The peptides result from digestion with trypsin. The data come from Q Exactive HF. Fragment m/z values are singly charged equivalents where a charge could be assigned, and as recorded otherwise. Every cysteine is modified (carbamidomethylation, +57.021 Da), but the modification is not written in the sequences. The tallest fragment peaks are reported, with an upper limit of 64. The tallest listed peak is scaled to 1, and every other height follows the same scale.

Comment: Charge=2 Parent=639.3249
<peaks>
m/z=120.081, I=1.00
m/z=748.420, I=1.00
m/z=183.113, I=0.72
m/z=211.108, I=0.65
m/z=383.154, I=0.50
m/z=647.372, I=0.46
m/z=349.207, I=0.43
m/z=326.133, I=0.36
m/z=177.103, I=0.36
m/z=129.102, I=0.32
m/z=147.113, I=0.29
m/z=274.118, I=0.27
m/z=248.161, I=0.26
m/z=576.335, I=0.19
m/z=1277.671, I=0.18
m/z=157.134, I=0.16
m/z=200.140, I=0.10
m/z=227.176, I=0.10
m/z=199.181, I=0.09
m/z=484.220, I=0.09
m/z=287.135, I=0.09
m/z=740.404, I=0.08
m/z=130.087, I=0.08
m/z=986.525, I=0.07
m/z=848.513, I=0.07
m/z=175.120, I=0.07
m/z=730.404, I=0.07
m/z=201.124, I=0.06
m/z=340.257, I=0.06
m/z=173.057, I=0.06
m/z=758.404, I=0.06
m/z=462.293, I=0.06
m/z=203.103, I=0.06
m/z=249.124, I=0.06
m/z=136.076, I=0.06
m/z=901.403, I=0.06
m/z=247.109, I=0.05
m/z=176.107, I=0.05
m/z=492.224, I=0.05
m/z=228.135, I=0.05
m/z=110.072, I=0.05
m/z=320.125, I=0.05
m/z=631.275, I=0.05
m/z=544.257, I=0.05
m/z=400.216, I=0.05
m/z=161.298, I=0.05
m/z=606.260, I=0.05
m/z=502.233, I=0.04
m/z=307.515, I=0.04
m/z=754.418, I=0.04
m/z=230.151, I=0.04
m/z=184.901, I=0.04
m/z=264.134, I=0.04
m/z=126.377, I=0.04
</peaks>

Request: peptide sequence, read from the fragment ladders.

For precursor m/z 639.3249 and charge 2+: neutral mass 1276.635 Da.

y ladder, starting at 19.018 for water plus a proton, read from the C-terminus:
y1 147.113: +128.095 = K
y2 248.161: +101.048 = T
y3 349.207: +101.046 = T
y4 462.293: +113.086 = L/I
y5 576.335: +114.042 = N
y6 647.372: +71.037 = A
y7 748.420: +101.048 = T
Taking the last y ion from MH+ leaves 529.22 = an unread stretch

The b ladder begins at 1.007 (a proton) and is read from the N-terminus:
b 211.108: +210.101 = an unread stretch
b 326.133: +115.025 = D
b 383.154: +57.021 = G
b 631.275: +248.121 = a gap consistent with F + T

From b 383.154, y 748.420 and the neutral mass: 147.08 = F

The steps fix {210.101}DGFTANLTTK, where a mass stands for residues that they leave open. Read L as L or I.

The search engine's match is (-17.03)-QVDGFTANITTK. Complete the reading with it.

(-17.03)-QV weighs 210.100, for the gap of 210.101.
Calculated mass 1276.630 Da; observed 1276.635 Da.

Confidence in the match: 99%
What each peak is: 120.081 is F immonium, 129.102 is y1-H2O, 130.087 is y1-NH3, 147.113 is y1, 173.057 is int(DG), 183.113 is a2, 200.140 is int(NI-CO), 203.103 is int(TT), 211.108 is b2, 228.135 is int(NI), 230.151 is y2-H2O, 248.161 is y2, 249.124 is int(FT), 287.135 is int(TAN), 320.125 is int(DGF), 326.133 is b3, 349.207 is y3, 383.154 is b4, 462.293 is y4, 576.335 is y5, 631.275 is b6, 647.372 is y6, 730.404 is y7-H2O, 748.420 is y7